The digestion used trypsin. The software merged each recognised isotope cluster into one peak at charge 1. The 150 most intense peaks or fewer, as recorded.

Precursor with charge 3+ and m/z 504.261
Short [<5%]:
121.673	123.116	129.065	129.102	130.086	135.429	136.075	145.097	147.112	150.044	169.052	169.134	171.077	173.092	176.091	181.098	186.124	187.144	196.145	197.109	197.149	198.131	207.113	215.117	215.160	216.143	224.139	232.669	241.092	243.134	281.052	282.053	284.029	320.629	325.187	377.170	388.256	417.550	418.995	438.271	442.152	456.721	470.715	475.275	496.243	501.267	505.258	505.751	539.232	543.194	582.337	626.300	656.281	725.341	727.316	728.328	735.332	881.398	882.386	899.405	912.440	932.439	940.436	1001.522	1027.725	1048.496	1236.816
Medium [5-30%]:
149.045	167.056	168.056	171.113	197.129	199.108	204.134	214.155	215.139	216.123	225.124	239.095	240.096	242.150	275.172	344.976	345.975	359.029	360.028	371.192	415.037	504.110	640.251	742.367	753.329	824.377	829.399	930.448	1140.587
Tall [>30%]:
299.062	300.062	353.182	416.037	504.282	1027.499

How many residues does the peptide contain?
It has 14 residues.

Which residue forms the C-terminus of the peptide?
That is lysine (K).

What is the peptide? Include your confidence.
#1 EIQIPTSC[Carbamidomethyl]GHIAGK | almost certain, 99%

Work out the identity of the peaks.
129.065 (int AG) | 129.102 (y1-H2O) | 130.086 (y1-NH3) | 147.112 (y1) | 171.113 (int PT-CO) | 181.098 (int PT-H2O) | 186.124 (y2-H2O) | 199.108 (int PT) | 204.134 (y2) | 214.155 (int IQ-CO) | 215.139 (a2) | 215.160 (int IQ-CO 13C) | 216.143 (a2 13C) | 225.124 (b2-H2O) | 242.150 (int IQ) | 243.134 (b2) | 275.172 (y3) | 353.182 (b3-H2O) | 371.192 (b3) | 388.256 (y4) | 442.152 (int SC[Carbamidomethyl]GH) | 456.721 (y9-H2O++) | 582.337 (y6) | 640.251 (int PTSC[Carbamidomethyl]GH) | 725.341 (y7-NH3) | 742.367 (y7) | 829.399 (y8) | 912.440 (y9-H2O) | 930.448 (y9) | 1027.499 (y10) | 1140.587 (y11)